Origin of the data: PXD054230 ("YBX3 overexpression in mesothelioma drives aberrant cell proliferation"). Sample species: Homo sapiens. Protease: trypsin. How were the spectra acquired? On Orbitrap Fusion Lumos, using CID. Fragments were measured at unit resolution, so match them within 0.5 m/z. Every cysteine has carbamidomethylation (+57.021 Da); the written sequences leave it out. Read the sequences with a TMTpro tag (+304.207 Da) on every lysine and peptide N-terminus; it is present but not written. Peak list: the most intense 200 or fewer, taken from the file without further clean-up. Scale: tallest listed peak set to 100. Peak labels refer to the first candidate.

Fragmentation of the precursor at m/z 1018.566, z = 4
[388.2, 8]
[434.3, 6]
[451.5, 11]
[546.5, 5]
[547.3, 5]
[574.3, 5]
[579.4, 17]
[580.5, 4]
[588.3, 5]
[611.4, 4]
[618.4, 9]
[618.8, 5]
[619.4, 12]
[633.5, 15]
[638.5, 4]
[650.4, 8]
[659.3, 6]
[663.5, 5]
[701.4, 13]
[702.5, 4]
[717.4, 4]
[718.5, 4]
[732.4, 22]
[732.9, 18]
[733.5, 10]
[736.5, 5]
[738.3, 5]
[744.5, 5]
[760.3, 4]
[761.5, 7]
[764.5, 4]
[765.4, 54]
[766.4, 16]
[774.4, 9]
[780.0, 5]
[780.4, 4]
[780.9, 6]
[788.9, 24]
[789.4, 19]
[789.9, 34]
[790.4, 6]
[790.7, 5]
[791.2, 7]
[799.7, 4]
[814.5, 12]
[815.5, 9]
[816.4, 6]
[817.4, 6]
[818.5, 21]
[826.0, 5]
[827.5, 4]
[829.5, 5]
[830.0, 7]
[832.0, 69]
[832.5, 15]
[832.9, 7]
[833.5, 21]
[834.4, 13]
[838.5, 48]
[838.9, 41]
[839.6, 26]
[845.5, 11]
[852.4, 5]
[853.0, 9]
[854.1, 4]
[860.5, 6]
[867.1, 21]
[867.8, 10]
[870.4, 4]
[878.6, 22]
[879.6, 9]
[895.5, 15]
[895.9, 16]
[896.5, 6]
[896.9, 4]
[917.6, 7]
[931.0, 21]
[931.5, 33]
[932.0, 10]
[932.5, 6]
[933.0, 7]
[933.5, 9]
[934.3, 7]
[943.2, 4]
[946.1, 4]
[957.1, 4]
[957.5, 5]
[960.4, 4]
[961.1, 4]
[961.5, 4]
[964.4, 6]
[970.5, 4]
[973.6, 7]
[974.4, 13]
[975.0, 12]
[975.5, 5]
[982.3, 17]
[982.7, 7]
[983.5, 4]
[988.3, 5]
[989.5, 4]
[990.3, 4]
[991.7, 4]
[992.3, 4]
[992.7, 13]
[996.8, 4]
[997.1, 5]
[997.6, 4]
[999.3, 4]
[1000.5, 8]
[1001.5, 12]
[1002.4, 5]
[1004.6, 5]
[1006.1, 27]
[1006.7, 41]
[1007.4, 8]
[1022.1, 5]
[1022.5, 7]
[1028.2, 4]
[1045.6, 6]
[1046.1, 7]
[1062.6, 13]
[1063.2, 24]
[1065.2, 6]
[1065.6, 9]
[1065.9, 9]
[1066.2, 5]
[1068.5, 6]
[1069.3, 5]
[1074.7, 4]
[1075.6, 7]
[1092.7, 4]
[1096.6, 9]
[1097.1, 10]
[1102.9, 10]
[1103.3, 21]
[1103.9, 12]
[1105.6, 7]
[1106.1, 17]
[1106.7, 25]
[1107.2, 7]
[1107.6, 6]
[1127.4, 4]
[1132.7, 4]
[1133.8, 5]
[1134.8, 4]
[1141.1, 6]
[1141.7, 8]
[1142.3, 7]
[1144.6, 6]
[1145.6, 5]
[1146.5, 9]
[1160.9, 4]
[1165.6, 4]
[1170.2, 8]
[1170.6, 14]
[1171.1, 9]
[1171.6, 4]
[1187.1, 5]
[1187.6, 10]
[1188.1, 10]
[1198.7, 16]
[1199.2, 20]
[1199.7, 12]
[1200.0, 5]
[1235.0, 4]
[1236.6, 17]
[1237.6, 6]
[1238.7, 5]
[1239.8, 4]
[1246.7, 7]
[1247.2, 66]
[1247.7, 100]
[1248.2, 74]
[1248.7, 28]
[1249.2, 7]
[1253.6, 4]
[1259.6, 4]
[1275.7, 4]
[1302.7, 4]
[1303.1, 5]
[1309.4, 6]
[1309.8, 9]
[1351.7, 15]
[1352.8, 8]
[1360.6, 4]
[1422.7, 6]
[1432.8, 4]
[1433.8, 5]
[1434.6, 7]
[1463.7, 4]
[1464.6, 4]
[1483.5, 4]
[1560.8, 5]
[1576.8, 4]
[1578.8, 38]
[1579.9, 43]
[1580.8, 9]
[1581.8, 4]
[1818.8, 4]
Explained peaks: 579.4 (y2 +KQ) | 650.4 (y3 +A) | 765.4 (y4 +N(+0.98)) | 878.6 (y5 +I) | 1106.7 (y7 +DI) | 1578.8 (y11) | 789.9 (y11++) | 1006.1 (y12++ +K) | 1106.1 (y14++ +SL) | 1141.7 (y15++ +A) | 1170.6 (y16++ +G) | 1198.7 (y17++ +G) | 1248.2 (y18++ +V) | 434.3 (b1 +E) | 618.4 (b3 +LA) | 833.5 (b5 +SQ) | 1045.6 (b7 +PD) | 1144.6 (b8 +V) | 1259.6 (b9 +D) | 1463.7 (b11 +GF) | 1576.8 (b12 +L) | 838.5 (b13++ +V) | 895.5 (b15++ +GG) | 931.0 (b16++ +A) | 974.4 (b17++ +S) | 1247.7 (b19++ +LK) | 1433.8 (b22++ +PEF) | 580.5 (y2 M+1) | 766.4 (y4 M+1) | 834.4 (b5 M+1) | 879.6 (y5 M+1) | 1145.6 (b8 M+1) | 1464.6 (b11 M+1) | 1579.9 (y11 M+1)
Suggested sequence: ELASQPDVDGFLVGGASLKPEFVDIIN(+0.98)AKQ
Conf.: 0.98
Modifications: deamidation on N27
Matched intensity: 32%
Backbone bonds with an ion: 21 of 29
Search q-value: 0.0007
From protein: Triosephosphate isomerase (TPI1, P60174)
Location: 220-249
Species: Homo sapiens